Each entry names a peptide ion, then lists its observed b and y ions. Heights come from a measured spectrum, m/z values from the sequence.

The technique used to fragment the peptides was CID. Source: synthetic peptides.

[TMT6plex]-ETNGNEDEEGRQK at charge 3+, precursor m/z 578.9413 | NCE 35
244.651:32 [y4²⁺]
275.171:12 [y2]
309.172:29 [y5²⁺]
359.213:48 [b1]
373.693:68 [y6²⁺]
431.272:79 [y3]
460.260:43 [b2]
488.294:82 [y4]
495.728:50 [y8²⁺]
552.749:50 [y9²⁺]
574.303:27 [b3]
617.337:55 [y5]
631.325:55 [b4]
638.282:5 [y11²⁺]
688.805:7 [y12²⁺]
730.826:77 [b11²⁺]
745.368:100 [b5]
746.379:95 [y6]
794.855:73 [b12²⁺]
861.406:71 [y7]
874.410:39 [b6]
989.437:73 [b7]
990.449:52 [y8]
1118.480:16 [b8]
1161.513:2 [y10]

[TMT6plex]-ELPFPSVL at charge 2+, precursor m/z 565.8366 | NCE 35
231.170:3 [y2]
415.255:73 [y4]
472.297:7 [b2]
659.376:7 [y6]
716.418:100 [b4]
772.460:3 [y7]
900.503:10 [b6]
999.571:3 [b7]

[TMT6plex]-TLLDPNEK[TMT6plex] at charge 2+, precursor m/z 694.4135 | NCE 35
331.218:5 [b1]
358.711:2 [y4²⁺]
376.276:7 [y1]
416.224:3 [y5²⁺]
444.302:7 [b2]
472.766:1 [y6²⁺]
505.318:3 [y2]
529.308:3 [y7²⁺]
557.386:13 [b3]
619.361:3 [y3]
672.413:100 [b4]
716.414:87 [y4]
769.466:3 [b5]
831.441:8 [y5]
883.509:2 [b6]
944.525:5 [y6]
1012.551:4 [b7]
1057.609:3 [y7]

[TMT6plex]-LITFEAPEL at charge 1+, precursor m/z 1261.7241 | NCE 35
456.338:6 [b2]
557.386:7 [b3]
704.454:9 [b4]
833.497:59 [b5]
904.534:100 [b6]
1001.587:2 [b7]
1130.630:15 [b8]

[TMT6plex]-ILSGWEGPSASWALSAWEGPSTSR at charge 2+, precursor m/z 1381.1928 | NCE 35
456.338:15 [b2]
543.370:19 [b3]
547.283:8 [y5]
600.392:23 [b4]
604.305:67 [y6]
724.352:1 [y13²⁺]
733.348:15 [y7]
786.471:34 [b5]
803.386:1 [y15²⁺]
846.902:1 [y16²⁺]
895.429:2 [y17²⁺]
915.514:96 [b6]
919.427:38 [y8]
923.940:2 [y18²⁺]
972.535:36 [b7]
988.461:2 [y19²⁺]
990.464:30 [y9]
1069.588:5 [b8]
1077.496:69 [y10]
1081.500:2 [y20²⁺]
1110.011:2 [y21²⁺]
1153.527:1 [y22²⁺]
1156.620:18 [b9]
1190.580:34 [y11]
1210.069:18 [y23²⁺]
1227.657:23 [b10]
1261.617:39 [y12]
1314.689:25 [b11]
1447.696:25 [y13]
1500.768:11 [b12]
1534.729:42 [y14]
1571.806:31 [b13]
1605.766:15 [y15]
1684.890:30 [b14]
1692.798:7 [y16]
1771.922:17 [b15]
1789.850:36 [y17]
1842.959:13 [b16]
1846.872:100 [y18]
1975.914:25 [y19]